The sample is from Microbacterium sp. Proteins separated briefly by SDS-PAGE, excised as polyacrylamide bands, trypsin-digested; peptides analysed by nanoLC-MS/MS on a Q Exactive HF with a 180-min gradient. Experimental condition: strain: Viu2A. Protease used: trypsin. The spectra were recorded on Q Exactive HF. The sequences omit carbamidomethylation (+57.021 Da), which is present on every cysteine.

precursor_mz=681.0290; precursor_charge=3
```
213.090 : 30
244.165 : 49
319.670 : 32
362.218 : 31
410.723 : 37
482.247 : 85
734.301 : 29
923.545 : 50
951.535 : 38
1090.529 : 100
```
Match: RSTHVGLSLPDDTAYALPK
Reliability: low, 60%
Alternative assignments: anything else [low, 40%]
Marked peaks:
  1090.53 y10+
  482.25 b4+
  923.55 a9+
  244.17 y2+
  951.54 b9+
  410.72 b8-H2O++
  319.67 b6++